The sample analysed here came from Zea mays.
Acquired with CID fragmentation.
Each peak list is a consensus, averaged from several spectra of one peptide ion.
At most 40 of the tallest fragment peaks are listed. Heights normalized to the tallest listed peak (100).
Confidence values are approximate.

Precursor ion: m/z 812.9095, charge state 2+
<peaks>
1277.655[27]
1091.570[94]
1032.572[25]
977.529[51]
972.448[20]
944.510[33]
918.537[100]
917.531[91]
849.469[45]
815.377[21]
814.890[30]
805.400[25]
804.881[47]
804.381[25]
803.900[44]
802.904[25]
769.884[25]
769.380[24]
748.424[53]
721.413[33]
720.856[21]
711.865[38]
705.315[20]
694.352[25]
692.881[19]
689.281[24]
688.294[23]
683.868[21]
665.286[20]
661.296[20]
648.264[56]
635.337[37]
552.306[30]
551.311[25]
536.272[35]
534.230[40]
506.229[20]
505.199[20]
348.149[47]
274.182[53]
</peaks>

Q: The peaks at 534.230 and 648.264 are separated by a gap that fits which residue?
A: Gap of 114.034 observed, consistent with residue mass 114.043 for asparagine (N).

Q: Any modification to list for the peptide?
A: No.

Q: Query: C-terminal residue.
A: Arginine, written R.

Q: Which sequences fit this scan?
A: SPYWNQTLVFDVR - confident, 99%

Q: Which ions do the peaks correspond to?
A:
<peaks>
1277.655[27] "y10"
1091.570[94] "y9"
1032.572[25] "?"
977.529[51] "y8"
972.448[20] "b8-H2O"
944.510[33] "?"
918.537[100] "?"
917.531[91] "?"
849.469[45] "y7"
815.377[21] "?"
814.890[30] "?"
805.400[25] "?"
804.881[47] "parent-NH3++ isotope"
804.381[25] "parent-NH3++"
803.900[44] "parent-H2O++"
802.904[25] "?"
769.884[25] "y12++ isotope"
769.380[24] "y12++"
748.424[53] "y6"
721.413[33] "?"
720.856[21] "y11++"
711.865[38] "?"
705.315[20] "?"
694.352[25] "?"
692.881[19] "?"
689.281[24] "?"
688.294[23] "?"
683.868[21] "?"
665.286[20] "?"
661.296[20] "?"
648.264[56] "b5"
635.337[37] "y5"
552.306[30] "?"
551.311[25] "?"
536.272[35] "y4"
534.230[40] "b4"
506.229[20] "a4"
505.199[20] "?"
348.149[47] "b3"
274.182[53] "y2"
</peaks>